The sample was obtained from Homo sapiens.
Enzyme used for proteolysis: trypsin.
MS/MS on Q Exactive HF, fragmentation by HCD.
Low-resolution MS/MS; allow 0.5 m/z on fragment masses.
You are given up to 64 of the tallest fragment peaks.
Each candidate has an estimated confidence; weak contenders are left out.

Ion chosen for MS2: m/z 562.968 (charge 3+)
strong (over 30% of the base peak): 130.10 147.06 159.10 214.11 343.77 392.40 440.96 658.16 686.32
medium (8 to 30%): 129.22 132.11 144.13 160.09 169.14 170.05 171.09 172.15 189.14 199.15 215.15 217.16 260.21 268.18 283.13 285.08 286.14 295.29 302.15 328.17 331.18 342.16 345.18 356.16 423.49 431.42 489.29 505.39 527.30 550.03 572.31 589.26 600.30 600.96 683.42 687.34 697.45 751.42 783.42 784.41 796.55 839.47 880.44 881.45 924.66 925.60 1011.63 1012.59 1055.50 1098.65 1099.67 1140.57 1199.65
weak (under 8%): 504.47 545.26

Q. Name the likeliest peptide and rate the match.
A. WWDTSSGALRPVALK
Match probability: 0.99

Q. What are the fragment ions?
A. y1 at 147.06 | y2 at 260.21 | y3 at 331.18 | y5 at 527.30 | y6 at 683.42 | y7 at 796.55 | y9 at 924.66 | y10 at 1011.63 | y11 at 1098.65 | y11++ at 550.03 | y12 at 1199.65 | y12++ at 600.30 | y13++ at 658.16 | b4 at 589.26 | y1-NH3 at 130.10 | a2 at 345.18 | imm W at 159.10 | y9 13C at 925.60 | y10 13C at 1012.59 | y11 13C at 1099.67

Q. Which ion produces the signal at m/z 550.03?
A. At m/z 550.03 the ion is y11++, which denotes the last 11 residues (SSGALRPVALK), charge 2+.

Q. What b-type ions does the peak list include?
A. b4.